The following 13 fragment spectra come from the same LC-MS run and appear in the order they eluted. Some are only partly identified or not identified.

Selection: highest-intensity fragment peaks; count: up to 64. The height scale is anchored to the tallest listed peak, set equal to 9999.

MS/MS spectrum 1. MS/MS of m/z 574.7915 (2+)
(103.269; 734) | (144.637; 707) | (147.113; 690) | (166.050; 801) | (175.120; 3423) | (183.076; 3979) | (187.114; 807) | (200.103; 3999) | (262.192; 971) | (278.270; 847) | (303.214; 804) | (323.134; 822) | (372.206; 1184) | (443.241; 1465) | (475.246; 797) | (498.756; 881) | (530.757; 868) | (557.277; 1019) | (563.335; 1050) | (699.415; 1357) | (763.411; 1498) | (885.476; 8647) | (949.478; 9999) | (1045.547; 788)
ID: AQGEAEM(ox)IKR
Confidence: confident
Close rivals: nothing close
Molecular formula: C46H81N15O17S | Calculated mass: 1147.5656 Da | Precursor error: +2.5 ppm | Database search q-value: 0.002 | From protein: Band 7 domain-containing protein (CD630_08810, Q18A72) | Order not fixed by the main ion series: A1-Q2, G3-E4, A5-E6, M7-I8
Peak assignments:
* 949.48 = y8+
* 885.48 = y8-CH4SO+
* 200.10 = b2+
* 183.08 = b2-NH3+
* 175.12 = y1+
* 763.41 = y6+
* 443.24 = y8-CH4SO++
* 699.42 = y6-CH4SO+
* 563.34 = y4+
* 530.76 = y9-NH3++
* 303.21 = y2+
* 475.25 = y8++

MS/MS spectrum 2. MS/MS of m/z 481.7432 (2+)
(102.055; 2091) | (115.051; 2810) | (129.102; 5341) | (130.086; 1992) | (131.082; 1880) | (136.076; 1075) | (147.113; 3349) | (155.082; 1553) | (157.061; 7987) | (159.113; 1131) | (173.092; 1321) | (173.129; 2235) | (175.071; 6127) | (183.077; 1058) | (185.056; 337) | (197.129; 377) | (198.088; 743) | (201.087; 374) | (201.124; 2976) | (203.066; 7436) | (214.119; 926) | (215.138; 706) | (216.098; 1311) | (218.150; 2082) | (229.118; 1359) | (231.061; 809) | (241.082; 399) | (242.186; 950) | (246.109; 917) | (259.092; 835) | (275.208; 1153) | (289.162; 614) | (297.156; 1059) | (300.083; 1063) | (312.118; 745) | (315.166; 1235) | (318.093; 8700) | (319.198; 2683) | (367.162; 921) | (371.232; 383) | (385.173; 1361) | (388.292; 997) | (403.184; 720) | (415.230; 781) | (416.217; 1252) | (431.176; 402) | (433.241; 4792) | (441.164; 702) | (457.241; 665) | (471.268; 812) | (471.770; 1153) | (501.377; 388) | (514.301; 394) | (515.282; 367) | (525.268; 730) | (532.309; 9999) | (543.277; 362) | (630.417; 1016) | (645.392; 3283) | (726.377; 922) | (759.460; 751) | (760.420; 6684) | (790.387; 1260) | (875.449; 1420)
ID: SDDIVNTAK
Confidence: confident
Close rivals: nothing close
Molecular formula: C39H67N11O17 | Calculated mass: 961.4716 Da | Precursor error: +0.2 ppm | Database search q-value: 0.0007 | From protein: ATP synthase subunit b (atpF, Q180X1) | Order not fixed by the main ion series: none
Peak assignments:
* 532.31 = y5+
* 318.09 = b3+
* 203.07 = b2+
* 760.42 = y7+
* 175.07 = a2+
* 129.10 = y1-H2O+
* 433.24 = y4+
* 147.11 = y1+
* 645.39 = y6+
* 201.12 = y2-NH3+
* 319.20 = y3+
* 218.15 = y2+
* 130.09 = y1-NH3+
* 155.08 = int. TA-H2O
* 875.45 = y8+
* 229.12 = int. DI
* 173.09 = int. TA
* 216.10 = int. NT
* 416.22 = y4-NH3+
* 315.17 = int. VNT
* 300.08 = b3-H2O+
* 297.16 = int. VNT-H2O
* 214.12 = int. VN
* 231.06 = int. DD
* 415.23 = y4-H2O+
* 198.09 = int. NT-H2O
* 403.18 = a4+
* 431.18 = b4+
* 514.30 = y5-H2O+
* 515.28 = y5-NH3+
* 185.06 = b2-H2O+

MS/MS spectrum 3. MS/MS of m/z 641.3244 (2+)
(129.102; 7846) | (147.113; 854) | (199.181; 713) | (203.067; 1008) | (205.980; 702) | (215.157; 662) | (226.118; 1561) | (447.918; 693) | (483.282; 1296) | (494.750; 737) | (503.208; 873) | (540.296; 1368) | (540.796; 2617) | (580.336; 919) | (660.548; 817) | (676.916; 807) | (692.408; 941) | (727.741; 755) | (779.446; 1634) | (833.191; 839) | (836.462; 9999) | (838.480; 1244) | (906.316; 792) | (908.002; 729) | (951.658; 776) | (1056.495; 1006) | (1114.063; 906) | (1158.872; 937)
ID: SDDKGSIQYIR
Confidence: fairly confident
Close rivals: nothing close
Molecular formula: C54H88N16O20 | Calculated mass: 1280.6361 Da | Precursor error: -1.4 ppm | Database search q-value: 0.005 | From protein: Transcriptional regulator, LytR family (CD630_27660, Q183K3) | Order not fixed by the main ion series: S1-D2, D3-K4, I7-R11
Peak assignments:
* 836.46 = y7+
* 779.45 = y6+
* 540.30 = y9++
* 203.07 = b2+
* 692.41 = y5+
* 503.21 = b5+

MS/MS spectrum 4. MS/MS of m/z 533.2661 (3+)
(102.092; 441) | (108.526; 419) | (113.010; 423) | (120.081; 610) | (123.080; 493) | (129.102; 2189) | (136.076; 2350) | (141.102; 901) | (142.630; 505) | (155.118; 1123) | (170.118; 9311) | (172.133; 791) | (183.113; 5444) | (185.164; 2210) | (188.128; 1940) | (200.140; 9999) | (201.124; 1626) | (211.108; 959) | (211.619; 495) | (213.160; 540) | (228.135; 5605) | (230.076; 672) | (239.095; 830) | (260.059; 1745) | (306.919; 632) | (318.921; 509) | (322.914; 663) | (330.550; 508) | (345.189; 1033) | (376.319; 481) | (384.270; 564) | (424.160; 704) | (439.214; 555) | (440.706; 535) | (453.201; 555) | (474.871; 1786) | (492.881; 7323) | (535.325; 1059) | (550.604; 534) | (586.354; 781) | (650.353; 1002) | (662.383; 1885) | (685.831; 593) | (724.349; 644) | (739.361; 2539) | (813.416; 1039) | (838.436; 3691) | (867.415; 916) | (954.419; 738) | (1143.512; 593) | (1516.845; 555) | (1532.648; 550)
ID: LNLNDNTYDIM(ox)KK
Confidence: fairly confident
Close rivals: nothing close
Molecular formula: C68H112N18O24S | Calculated mass: 1596.7818 Da | Precursor error: -3.3 ppm | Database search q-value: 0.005 | From protein: Membrane protein (CD630_12840, Q18BE5) | Order not fixed by the main ion series: L1-N2, L3-T7, I10-K13
Peak assignments:
* 200.14 = a2+
* 228.14 = b2+
* 136.08 = immonium Y
* 129.10 = y1-H2O+
* 535.33 = y4+
* 813.42 = y6+
* 650.35 = y5+
* 211.11 = b2-NH3+
* 586.35 = y5-CH4SO+
* 685.83 = y11++

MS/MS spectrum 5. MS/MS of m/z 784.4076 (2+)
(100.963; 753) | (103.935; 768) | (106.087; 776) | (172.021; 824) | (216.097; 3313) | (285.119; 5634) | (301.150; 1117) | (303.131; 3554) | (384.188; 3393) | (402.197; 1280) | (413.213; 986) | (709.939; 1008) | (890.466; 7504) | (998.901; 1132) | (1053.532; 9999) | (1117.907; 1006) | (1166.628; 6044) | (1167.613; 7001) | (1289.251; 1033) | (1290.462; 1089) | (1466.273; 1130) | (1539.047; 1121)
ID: TNSVIYGGSNTVISR
Confidence: fairly confident
Close rivals: nothing close
Molecular formula: C66H110N20O24 | Calculated mass: 1566.8002 Da | Precursor error: +0.3 ppm | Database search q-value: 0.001 | From protein: Cellulose synthase catalytic subunit (UDP-forming) (bcsA, Q182N2) | Order not fixed by the main ion series: T1-N2, G7-R15
Peak assignments:
* 1053.53 = y10+
* 890.47 = y9+
* 1166.63 = y11+
* 285.12 = b3-H2O+
* 303.13 = b3+
* 384.19 = b4-H2O+
* 216.10 = b2+
* 402.20 = b4+
* 301.15 = int. NSV

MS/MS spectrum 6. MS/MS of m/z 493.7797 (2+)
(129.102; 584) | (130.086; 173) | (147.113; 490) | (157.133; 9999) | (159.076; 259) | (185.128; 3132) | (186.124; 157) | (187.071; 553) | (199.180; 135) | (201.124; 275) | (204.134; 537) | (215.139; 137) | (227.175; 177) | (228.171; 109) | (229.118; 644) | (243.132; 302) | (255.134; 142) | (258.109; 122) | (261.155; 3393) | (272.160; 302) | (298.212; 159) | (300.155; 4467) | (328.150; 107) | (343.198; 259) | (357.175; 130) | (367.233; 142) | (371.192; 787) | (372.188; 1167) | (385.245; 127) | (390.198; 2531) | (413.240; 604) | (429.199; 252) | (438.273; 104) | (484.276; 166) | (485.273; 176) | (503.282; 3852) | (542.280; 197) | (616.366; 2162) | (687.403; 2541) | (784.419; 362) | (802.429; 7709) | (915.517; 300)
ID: ALDAILEGGK
Confidence: confident
Close rivals: nothing close
Molecular formula: C43H75N11O15 | Calculated mass: 985.5444 Da | Precursor error: +0.4 ppm | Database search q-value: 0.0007 | From protein: Membrane protein (CD630_17680, Q186X8) | Order not fixed by the main ion series: none
Peak assignments:
* 157.13 = a2+
* 802.43 = y8+
* 300.16 = b3+
* 503.28 = y5+
* 261.16 = y3+
* 185.13 = b2+
* 687.40 = y7+
* 390.20 = y4+
* 616.37 = y6+
* 372.19 = y4-H2O+
* 371.19 = b4+
* 229.12 = int. LD
* 413.24 = int. LDAI
* 129.10 = y1-H2O+
* 187.07 = int. DA
* 204.13 = y2+
* 147.11 = y1+
* 784.42 = y8-H2O+
* 272.16 = a3+
* 243.13 = int. LE
* 915.52 = y9+
* 201.12 = int. LD-CO
* 343.20 = a4+
* 159.08 = int. DA-CO
* 227.18 = int. IL
* 130.09 = y1-NH3+
* 484.28 = b5+
* 298.21 = int. AIL
* 186.12 = y2-H2O+
* 215.14 = int. LE-CO
* 199.18 = int. IL-CO
* 357.18 = int. LEGG

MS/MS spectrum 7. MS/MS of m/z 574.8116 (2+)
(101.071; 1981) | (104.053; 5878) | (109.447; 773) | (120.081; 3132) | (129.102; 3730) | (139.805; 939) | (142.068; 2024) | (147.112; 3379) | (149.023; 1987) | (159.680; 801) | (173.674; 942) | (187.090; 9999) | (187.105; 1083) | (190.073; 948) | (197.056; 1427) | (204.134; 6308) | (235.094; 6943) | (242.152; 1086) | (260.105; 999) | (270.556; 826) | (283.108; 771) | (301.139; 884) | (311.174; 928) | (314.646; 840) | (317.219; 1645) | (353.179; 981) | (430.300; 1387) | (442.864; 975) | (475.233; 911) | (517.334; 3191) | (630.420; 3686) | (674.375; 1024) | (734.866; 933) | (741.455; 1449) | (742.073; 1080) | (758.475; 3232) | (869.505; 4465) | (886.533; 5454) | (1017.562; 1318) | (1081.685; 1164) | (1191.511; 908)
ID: MMQQLSLLGK
Confidence: confident
Close rivals: nothing close
Molecular formula: C49H89N13O14S2 | Calculated mass: 1147.6093 Da | Precursor error: -0.6 ppm | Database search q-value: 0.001 | From protein: PTS system, glucose-like IIBC component (CD630_30890, Q184S5) | Order not fixed by the main ion series: none
Peak assignments:
* 235.09 = a2+
* 204.13 = y2+
* 104.05 = immonium M
* 886.53 = y8+
* 869.51 = y8-NH3+
* 129.10 = y1-H2O+
* 630.42 = y6+
* 147.11 = y1+
* 758.48 = y7+
* 517.33 = y5+
* 101.07 = immonium Q
* 317.22 = y3+
* 741.46 = y7-NH3+
* 430.30 = y4+
* 1017.56 = y9+
* 187.11 = y2-NH3+
* 260.11 = int. MQ

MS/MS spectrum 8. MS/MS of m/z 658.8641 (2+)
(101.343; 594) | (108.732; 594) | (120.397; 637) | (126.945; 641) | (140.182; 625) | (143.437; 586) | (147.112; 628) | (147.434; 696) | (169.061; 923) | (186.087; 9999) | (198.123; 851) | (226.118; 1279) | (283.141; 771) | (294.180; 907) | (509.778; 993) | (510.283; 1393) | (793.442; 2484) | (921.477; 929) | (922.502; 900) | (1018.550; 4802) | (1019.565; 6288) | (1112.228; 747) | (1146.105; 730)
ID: ANIPQGVTLEFK
Confidence: tentative
Close rivals: ANIPQGVTIEFK - tentative
Peak assignments (best match):
* 186.09 = b2+
* 1018.55 = y9+
* 793.44 = y7+
* 226.12 = int. PQ
* 509.78 = y9++
* 169.06 = b2-NH3+
* 294.18 = y2+
* 198.12 = int. PQ-CO
* 283.14 = int. PQG
* 147.11 = y1+

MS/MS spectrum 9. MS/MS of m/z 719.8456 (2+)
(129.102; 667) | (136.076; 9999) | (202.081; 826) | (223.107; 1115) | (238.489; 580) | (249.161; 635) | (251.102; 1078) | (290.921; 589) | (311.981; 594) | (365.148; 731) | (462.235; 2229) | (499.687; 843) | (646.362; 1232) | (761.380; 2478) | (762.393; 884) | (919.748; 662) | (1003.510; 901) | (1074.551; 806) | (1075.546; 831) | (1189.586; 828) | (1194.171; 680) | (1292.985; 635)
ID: YSNAEIDALWEK
Confidence: confident
Close rivals: nothing close
Molecular formula: C65H95N15O22 | Calculated mass: 1437.6776 Da | Precursor error: -0.7 ppm | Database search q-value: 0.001 | From protein: ABC-type transport system, oligopeptide-family solute-binding protein (appA, Q183A6) | Order not fixed by the main ion series: Y1-S2, E5-I6, A8-L9, W10-K12
Peak assignments:
* 136.08 = immonium Y
* 761.38 = y6+
* 462.24 = y3+
* 646.36 = y5+
* 223.11 = a2+
* 251.10 = b2+
* 1003.51 = y8+
* 1075.55 = y9+ isotope
* 202.08 = int. SN
* 1074.55 = y9+
* 365.15 = b3+
* 129.10 = y1-H2O+

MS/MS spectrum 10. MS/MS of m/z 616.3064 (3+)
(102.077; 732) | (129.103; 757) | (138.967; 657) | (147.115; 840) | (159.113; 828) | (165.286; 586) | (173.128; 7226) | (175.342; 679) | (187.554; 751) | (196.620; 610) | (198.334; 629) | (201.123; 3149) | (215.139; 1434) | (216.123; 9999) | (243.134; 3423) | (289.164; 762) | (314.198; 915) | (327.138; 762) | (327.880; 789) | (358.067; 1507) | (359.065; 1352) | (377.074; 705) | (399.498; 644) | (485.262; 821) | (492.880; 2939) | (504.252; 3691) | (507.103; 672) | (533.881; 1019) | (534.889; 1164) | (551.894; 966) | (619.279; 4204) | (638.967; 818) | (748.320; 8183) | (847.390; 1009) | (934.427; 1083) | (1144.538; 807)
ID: SILELEIDSVEDTNNR
Confidence: fairly confident
Close rivals: nothing close
Molecular formula: C76H127N21O32 | Calculated mass: 1845.8956 Da | Precursor error: +1.0 ppm | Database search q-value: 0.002 | From protein: Flagellar motor rotation protein MotA (motA, Q18CZ2) | Order not fixed by the main ion series: S1-I2, L3-D8, T13-N14, N15-R16
Peak assignments:
* 748.32 = y6+
* 173.13 = a2+
* 619.28 = y5+
* 504.25 = y4+
* 243.13 = int. LE
* 201.12 = b2+
* 215.14 = int. LE-CO
* 934.43 = y8+
* 847.39 = y7+
* 485.26 = int. LELE
* 289.16 = y2+

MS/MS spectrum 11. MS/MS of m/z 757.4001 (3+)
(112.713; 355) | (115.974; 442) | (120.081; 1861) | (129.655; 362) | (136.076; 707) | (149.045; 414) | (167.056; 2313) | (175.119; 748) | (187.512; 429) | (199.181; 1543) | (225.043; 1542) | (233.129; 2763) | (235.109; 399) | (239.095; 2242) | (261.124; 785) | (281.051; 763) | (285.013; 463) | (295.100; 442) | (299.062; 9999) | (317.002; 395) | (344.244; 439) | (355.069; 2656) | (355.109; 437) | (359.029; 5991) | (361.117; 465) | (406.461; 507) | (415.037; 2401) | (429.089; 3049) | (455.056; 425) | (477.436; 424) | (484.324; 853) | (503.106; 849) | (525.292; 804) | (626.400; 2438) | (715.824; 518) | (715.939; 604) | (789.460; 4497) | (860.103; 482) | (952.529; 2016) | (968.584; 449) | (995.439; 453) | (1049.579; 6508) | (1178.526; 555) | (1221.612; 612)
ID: ILEDDKNFFVPYYAAPLVR
Confidence: fairly confident
Close rivals: nothing close
Molecular formula: C109H160N24O29 | Calculated mass: 2269.1783 Da | Precursor error: +0.1 ppm | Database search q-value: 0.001 | From protein: ABC-type transport system, glycine betaine/carnitine/choline permease (opuCC, Q18A95) | Order not fixed by the main ion series: I1-V10, P16-V18
Peak assignments:
* 1049.58 = y9+
* 789.46 = y7+
* 626.40 = y6+
* 952.53 = y8+
* 120.08 = immonium F
* 199.18 = a2+
* 484.32 = y4+
* 525.29 = y9++
* 175.12 = y1+
* 136.08 = immonium Y
* 1221.61 = b10+

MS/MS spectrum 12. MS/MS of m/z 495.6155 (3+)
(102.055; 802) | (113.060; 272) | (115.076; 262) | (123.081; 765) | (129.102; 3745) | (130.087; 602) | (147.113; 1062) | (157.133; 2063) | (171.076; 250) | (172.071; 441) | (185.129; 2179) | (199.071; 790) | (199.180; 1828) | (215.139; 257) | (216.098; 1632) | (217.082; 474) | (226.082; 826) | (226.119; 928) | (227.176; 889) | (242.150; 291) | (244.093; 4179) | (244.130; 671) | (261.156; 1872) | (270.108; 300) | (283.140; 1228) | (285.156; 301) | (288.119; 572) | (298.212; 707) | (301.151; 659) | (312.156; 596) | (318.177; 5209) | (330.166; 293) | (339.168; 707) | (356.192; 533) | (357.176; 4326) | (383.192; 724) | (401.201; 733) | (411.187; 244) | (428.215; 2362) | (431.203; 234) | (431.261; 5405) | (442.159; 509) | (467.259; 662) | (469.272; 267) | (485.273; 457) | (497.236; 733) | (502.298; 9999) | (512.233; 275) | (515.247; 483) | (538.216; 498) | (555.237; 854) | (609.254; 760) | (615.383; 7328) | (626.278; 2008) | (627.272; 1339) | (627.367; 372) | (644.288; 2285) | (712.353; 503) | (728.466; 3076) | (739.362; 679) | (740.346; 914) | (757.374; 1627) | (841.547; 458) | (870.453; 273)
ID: NELASEILIALGNK
Confidence: confident
Close rivals: nothing close
Molecular formula: C65H113N17O22 | Calculated mass: 1483.8246 Da | Precursor error: +0.0 ppm | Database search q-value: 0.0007 | From protein: PTS system, glucose-specific IIBC component (ptsG-BC, Q183A0) | Order not fixed by the main ion series: N1-E2
Peak assignments:
* 502.30 = y5+
* 615.38 = y6+
* 431.26 = y4+
* 318.18 = y3+
* 357.18 = b3+
* 244.09 = b2+
* 129.10 = y1-H2O+
* 728.47 = y7+
* 428.22 = b4+
* 644.29 = b6+
* 185.13 = int. LA
* 157.13 = int. LA-CO
* 626.28 = b6-H2O+
* 261.16 = y2+
* 199.18 = int. IL-CO
* 216.10 = a2+
* 757.37 = b7+
* 147.11 = y1+
* 740.35 = b7-NH3+
* 227.18 = int. IL
* 226.08 = b2-H2O+
* 102.06 = immonium E
* 199.07 = int. SE-H2O
* 401.20 = int. ELAS
* 497.24 = b5-H2O+
* 298.21 = int. LIA
* 339.17 = b3-H2O+
* 739.36 = b7-H2O+
* 244.13 = y2-NH3+
* 301.15 = y3-NH3+
* 130.09 = y1-NH3+
* 312.16 = int. SEI-H2O
* 288.12 = int. ASE
* 356.19 = int. ALGN
* 515.25 = b5+
* 217.08 = int. SE
* 841.55 = y8+
* 485.27 = y5-NH3+
* 172.07 = int. GN
* 285.16 = int. LGN
* 270.11 = int. ASE-H2O
* 330.17 = int. SEI
* 242.15 = int. ALG
* 870.45 = b8+
* 411.19 = b4-NH3+

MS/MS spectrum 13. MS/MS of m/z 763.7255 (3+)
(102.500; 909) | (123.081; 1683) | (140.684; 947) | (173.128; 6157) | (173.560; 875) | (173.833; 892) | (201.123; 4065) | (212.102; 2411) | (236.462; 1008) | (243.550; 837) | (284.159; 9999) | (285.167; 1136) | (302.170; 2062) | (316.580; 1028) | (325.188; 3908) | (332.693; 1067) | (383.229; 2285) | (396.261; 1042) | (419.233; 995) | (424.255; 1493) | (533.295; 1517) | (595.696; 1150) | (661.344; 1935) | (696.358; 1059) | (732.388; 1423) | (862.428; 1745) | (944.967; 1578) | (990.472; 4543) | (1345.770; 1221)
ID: SLTVPNLVNM(ox)TLEEAQSAVEK
Confidence: fairly confident
Close rivals: nothing close
Molecular formula: C97H165N25O36S | Calculated mass: 2288.1570 Da | Precursor error: -1.0 ppm | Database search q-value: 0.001 | From protein: non-specific serine/threonine protein kinase (stk, Q182R7) | Order not fixed by the main ion series: S1-L2, P5-L12, S17-K21
Peak assignments:
* 284.16 = b3-H2O+
* 173.13 = a2+
* 990.47 = y9+
* 201.12 = b2+
* 325.19 = int. PNL
* 212.10 = int. PN
* 383.23 = b4-H2O+
* 302.17 = b3+
* 661.34 = y6+
* 944.97 = y17++
* 533.30 = y5+
* 424.26 = int. VPNL
* 732.39 = y7+

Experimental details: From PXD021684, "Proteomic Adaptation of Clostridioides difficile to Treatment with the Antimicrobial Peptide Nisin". In terms of species, the sample is from Clostridioides difficile 630. The study follows the proteome of Clostridioides difficile 630Δerm adapting to a sublethal dose of the antimicrobial peptide nisin. Cultures in three biological replicates were sampled before treatment and 90 and 180 min after nisin addition. Cytosolic and membrane-enriched fractions were analysed separately by gel-based LC-MS/MS. The sample: strain: 630Δerm; genotype: wild type; material: cells; medium: brain heart infusion; treatment: none (control, before nisin); time: 0 min; extract: membrane fraction; method: Q Exactive, top10 DDA. The proteins were cleaved with trypsin. Precursors were fragmented using HCD.